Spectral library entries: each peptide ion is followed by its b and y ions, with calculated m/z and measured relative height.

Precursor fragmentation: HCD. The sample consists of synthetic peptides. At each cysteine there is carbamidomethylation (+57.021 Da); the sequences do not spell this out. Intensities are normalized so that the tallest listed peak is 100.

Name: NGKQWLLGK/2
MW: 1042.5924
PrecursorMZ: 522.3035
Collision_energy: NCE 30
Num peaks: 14
147.113 29 y1
204.134 100 y2
300.167 28 b3
317.218 55 y3
428.225 23 b4
430.302 26 y4
436.771 4 y7++
465.282 34 y8++
614.305 9 b5
616.382 35 y5
744.440 69 y6
840.473 21 b7
897.494 4 b8
929.557 9 y8

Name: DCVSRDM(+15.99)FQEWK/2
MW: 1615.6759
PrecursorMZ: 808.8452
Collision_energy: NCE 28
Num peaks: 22
147.113 30 y1
276.065 15 b2
333.192 93 y2
462.235 15 y3
578.232 15 b9++
590.293 7 y4
618.266 7 b5
621.782 4 y9++
642.753 15 b10++
671.316 7 y10++
733.293 22 b6
735.792 7 b11++
737.362 4 y5
751.332 70 y11++
880.329 7 b7
884.397 11 y6
999.424 7 y7
1027.397 15 b8
1155.456 22 b9
1242.557 4 y9
1284.498 100 b10
1470.578 30 b11

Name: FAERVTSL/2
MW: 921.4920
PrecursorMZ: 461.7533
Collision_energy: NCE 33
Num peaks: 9
132.102 37 y1
219.113 15 b2
219.134 31 y2
504.257 18 b4
575.351 17 y5
603.325 10 b5
704.394 89 y6
775.431 100 y7
791.405 23 b7

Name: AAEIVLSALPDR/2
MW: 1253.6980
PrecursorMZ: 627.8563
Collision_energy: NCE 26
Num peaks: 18
143.081 18 b2
175.119 8 y1
272.124 52 b3
385.208 48 b4
387.199 50 y3
484.277 43 b5
500.283 35 y4
556.819 1 y10++
571.320 40 y5
597.361 14 b6
658.352 92 y6
684.393 6 b7
755.430 6 b8
771.436 100 y7
868.514 3 b9
870.504 65 y8
983.588 14 y9
1112.631 3 y10

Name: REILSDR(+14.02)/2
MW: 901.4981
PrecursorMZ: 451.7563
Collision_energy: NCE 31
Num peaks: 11
189.135 100 y1
286.151 7 b2
304.162 2 y2
391.194 3 y3
399.235 4 b3
504.278 11 y4
512.319 7 b4
599.351 8 b5
617.362 22 y5
714.378 71 b6
746.404 20 y6

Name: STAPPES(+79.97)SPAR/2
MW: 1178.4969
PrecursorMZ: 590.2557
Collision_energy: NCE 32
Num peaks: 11
175.119 3 y1
189.087 3 b2
260.124 1 b3
343.209 11 y3
357.177 1 b4
460.697 100 y8++
496.216 4 y9++
597.239 2 y5
823.335 23 y7
920.387 16 y8
991.424 2 y9

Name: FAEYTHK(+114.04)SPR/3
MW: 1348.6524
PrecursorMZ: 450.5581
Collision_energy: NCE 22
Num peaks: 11
219.113 21 b2
272.172 1 y2
348.155 3 b3
359.204 3 y3
369.704 3 y5++
420.228 6 y6++
501.759 17 y7++
566.281 100 y8++
601.342 3 y4
601.799 80 y9++
738.401 1 y5

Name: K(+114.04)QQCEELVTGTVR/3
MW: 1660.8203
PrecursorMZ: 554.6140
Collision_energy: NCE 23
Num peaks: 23
175.119 2 y1
267.156 6 y5++
274.187 2 y2
316.690 9 y6++
371.204 4 b2
373.232 3 y7++
375.235 5 y3
394.671 5 b5++
432.257 41 y4
459.193 23 b6++
499.262 4 b3
515.735 42 b7++
533.304 100 y5
565.269 18 b8++
615.793 16 b9++
632.373 51 y6
659.293 4 b4
745.457 14 y7
788.336 7 b5
874.499 6 y8
917.378 32 b6
1030.462 31 b7
1129.531 5 b8

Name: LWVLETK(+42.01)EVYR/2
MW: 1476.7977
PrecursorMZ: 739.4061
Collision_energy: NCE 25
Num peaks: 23
175.119 7 y1
300.171 100 b2
338.182 16 y2
399.239 53 b3
437.251 6 y3
483.748 1 y7++
512.323 10 b4
540.290 3 y8++
566.293 12 y4
589.824 12 y9++
641.366 9 b5
682.864 12 y10++
736.399 17 y5
742.413 4 b6
837.446 43 y6
912.519 3 b7
966.489 64 y7
1041.562 3 b8
1079.573 99 y8
1140.630 5 b9
1178.642 93 y9
1303.693 2 b10
1364.721 2 y10

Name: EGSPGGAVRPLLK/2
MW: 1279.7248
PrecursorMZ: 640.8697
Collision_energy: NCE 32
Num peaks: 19
147.113 11 y1
187.071 5 b2
260.197 5 y2
274.103 4 b3
427.285 1 y8++
455.795 2 y9++
470.334 5 y4
504.322 100 y10++
547.838 11 y11++
576.348 4 y12++
626.435 6 y5
725.503 7 y6
796.540 4 y7
811.406 3 b9
853.562 11 y8
910.583 21 y9
1007.636 21 y10
1021.543 2 b11
1134.627 4 b12

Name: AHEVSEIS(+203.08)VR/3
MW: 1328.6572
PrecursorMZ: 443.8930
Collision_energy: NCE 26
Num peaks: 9
175.119 3 y1
209.103 56 b2
274.187 2 y2
338.146 29 b3
437.214 10 b4
524.246 3 b5
564.299 100 y3
653.289 4 b6
766.373 2 b7